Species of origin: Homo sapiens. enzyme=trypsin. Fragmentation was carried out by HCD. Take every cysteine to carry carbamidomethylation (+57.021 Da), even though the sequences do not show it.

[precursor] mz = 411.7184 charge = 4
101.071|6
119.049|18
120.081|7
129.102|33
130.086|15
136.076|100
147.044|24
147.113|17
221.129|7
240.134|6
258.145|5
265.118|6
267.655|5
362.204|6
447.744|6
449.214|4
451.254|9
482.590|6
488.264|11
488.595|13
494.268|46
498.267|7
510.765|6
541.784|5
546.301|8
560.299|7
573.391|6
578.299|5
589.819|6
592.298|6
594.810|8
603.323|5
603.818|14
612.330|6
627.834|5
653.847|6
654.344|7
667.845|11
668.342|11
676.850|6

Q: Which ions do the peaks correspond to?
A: 101.071 is imm(Q), 129.102 is y1-18, 130.086 is y1-17, 136.076 is imm(Y), 147.113 is y1, 258.145 is y2-17, 265.118 is a2, 362.204 is y3, 447.744 is y8^2+, 449.214 is b3, 451.254 is y12^3+, 494.268 is y13^3+, 498.267 is y9^2+, 510.765 is b9^2+, 541.784 is y10^2+, 592.298 is b10^2+

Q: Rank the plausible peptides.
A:
1) YERLSTGRGYVSQK, 0.99

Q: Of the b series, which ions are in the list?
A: b3, b9 and b10.

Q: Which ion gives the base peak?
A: That's imm(Y) at m/z 136.076, in other words the immonium ion of tyrosine.

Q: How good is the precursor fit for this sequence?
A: The calculated m/z is 411.7180, so the error is +1.1 ppm.